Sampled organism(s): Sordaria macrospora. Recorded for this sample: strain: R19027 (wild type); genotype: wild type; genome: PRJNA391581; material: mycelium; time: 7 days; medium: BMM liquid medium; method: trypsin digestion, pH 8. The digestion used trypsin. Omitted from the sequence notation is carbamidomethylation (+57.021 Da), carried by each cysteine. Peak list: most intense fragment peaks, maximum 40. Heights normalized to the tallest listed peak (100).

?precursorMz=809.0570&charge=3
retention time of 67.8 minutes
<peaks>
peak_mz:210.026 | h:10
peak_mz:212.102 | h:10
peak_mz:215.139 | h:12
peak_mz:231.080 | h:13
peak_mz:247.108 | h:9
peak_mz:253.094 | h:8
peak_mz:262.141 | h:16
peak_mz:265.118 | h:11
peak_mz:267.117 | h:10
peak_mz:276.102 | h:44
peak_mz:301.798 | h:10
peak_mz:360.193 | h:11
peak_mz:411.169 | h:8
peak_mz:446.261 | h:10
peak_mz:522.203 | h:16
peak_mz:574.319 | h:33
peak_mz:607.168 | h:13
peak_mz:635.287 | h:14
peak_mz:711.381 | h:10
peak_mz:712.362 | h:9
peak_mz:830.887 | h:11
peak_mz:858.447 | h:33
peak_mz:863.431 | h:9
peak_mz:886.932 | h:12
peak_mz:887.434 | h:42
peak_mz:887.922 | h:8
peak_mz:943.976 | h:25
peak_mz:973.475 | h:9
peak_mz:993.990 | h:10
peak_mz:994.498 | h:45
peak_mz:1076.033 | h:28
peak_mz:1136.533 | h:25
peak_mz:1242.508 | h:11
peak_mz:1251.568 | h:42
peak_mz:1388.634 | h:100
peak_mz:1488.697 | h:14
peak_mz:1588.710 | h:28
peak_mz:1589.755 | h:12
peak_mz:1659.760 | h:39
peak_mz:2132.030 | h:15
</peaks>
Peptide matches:
* SGMYTILATVHDYDFHGAALDK (confident)
Modifications: none
Molecular formula: C109H161N27O34S
Mass error: +3.0 ppm
Bond coverage: 14 of 21
Protein's organism: Sordaria macrospora
Measured neutral mass: 2424.149 Da
Residues the ladder does not order: S1-M3, T5-I6, T9-V10, G17-A18, A19-L20, D21-K22
Annotation: {"262.141": "y2+", "446.261": "y4+", "574.319": "y6+", "711.381": "y7+", "858.447": "y8+", "973.475": "y9+", "1136.533": "y10+", "1251.568": "y11+", "1388.634": "y12+", "1588.710": "y14+", "1659.760": "y15+", "886.932": "y16++", "993.990": "y18++", "276.102": "b3+", "2132.030": "y19-H2O+", "522.203": "b5-H2O+", "635.287": "b6-H2O+", "215.139": "internal-TI", "247.108": "internal-YT-H2O", "253.094": "internal-HD", "265.118": "internal-YT"}